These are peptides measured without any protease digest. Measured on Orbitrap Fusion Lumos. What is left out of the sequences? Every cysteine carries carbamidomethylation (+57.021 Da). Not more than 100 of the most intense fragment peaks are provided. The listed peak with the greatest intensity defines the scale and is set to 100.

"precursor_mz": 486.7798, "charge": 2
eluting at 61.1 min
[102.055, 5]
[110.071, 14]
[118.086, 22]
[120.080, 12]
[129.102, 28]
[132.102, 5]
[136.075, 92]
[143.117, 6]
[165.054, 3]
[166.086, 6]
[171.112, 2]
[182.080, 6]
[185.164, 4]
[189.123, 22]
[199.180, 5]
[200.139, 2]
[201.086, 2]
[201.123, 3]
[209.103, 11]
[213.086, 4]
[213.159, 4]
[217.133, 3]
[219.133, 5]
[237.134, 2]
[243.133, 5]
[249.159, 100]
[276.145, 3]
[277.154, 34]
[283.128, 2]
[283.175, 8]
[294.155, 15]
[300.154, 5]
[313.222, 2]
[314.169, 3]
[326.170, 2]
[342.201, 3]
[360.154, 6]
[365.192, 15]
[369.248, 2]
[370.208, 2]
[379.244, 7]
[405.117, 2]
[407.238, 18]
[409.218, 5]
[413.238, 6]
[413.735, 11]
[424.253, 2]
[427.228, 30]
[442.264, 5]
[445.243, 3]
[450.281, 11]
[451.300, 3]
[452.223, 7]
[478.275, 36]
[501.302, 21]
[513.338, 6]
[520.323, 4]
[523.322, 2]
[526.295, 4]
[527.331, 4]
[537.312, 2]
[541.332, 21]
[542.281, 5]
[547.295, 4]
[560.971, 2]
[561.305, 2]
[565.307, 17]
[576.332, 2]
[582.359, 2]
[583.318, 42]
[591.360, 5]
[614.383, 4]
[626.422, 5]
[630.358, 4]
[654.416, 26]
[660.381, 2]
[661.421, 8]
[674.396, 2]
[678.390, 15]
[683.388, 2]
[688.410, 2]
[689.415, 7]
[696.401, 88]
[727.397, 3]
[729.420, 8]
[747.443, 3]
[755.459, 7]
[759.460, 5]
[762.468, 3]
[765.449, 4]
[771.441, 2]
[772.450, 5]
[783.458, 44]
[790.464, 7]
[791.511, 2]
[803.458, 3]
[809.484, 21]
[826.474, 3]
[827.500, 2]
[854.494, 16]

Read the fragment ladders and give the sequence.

At charge 2+, a precursor m/z of 486.7798 gives a neutral mass of 971.545 Da.

y fragments, read from the C-terminus, starting with one water and one proton (19.018):
y1 132.102: +113.084 = L/I
y2 219.133: +87.031 = S
y4 427.228: +208.095 = a gap, perhaps A + H
y5 526.295: +99.067 = V
y6 583.318: +57.023 = G
y7 696.401: +113.083 = L/I
y8 809.484: +113.083 = L/I
Gap from the last y ion to MH+: 163.07 = Y

From the N-terminus, the b series, with one proton (1.007) as its origin:
b2 277.154: +276.147 = a gap, perhaps L/I + Y
b(n) 683.388: +406.234 = a stretch of undetermined residues
Final b -> MH+ less water: 271.15 = a stretch of undetermined residues

b 683.388 plus y 427.228 differs from the neutral mass plus two protons by 137.06 = H
b 683.388 plus y 219.133 differs from the neutral mass plus two protons by 71.04 = A

The assignment is YLIGVHASL, and calculation gives its mass as 971.544 Da. The steps do not tell L from I, so the letters chosen there are not shown by the ladders.

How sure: firm, 99%
Peak labels:
immonium H 110.07
y1 132.10
immonium Y 136.08
int(IG-28) 143.12
int(IG) 171.11
y2-18 201.12
int(HA) 209.10
y2 219.13
int(VH) 237.13
a2 249.16
b2 277.15
int(GVH) 294.16
int(GVHA) 365.19
int(IGVH) 407.24
y4-18 409.22
y4 427.23
y5 526.30
y6-18 565.31
y6 583.32
y7-18 678.39
b6 683.39
y7 696.40
y8 809.48